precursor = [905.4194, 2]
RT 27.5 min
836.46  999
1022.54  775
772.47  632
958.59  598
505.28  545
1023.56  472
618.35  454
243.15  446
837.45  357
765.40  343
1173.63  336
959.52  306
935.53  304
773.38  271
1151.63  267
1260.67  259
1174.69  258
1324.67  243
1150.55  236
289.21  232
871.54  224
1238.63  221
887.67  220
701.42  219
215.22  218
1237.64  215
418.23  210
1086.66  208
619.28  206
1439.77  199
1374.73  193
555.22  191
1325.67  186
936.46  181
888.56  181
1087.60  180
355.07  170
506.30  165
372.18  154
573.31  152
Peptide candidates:
* IEENSSQSVAM[+15.9949]LSENR: 0.99
Chemical formula: C71H120N22O31S
Calculated monoisotopic mass: 1808.8211 Da
Explained intensity: 61%
Cleavages seen: 13 of 15
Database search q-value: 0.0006
Observed mass: 1808.824 Da
Explained peaks: y2 (289.21), y3 (418.23), y4 (505.28), y5 (618.35), y6 (765.40), y7 (836.46), y8 (935.53), y9 (1022.54), y10 (1150.55), y11 (1237.64), y12 (1324.67), b2 (243.15), b3 (372.18), b5 (573.31), b5-18 (555.22), b13-18 (1374.73), a2 (215.22), y4 iso1 (506.30), y5 iso1 (619.28), y7 iso1 (837.45), y8 iso1 (936.46), y9 iso1 (1023.56), y12 iso1 (1325.67)

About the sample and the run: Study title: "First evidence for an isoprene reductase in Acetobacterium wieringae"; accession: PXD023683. Recorded for this sample: organism: enrichment culture (Acetobacterium wieringae and Comamonas sp.); material: cells; medium: H2/bicarbonate minimal medium; treatment: isoprene; time: 10 days. Digestion of the proteins employed trypsin. Fragmentation was carried out by HCD, with Orbitrap Fusion Lumos as the instrument. Expect fragment mass errors of up to 0.5 m/z.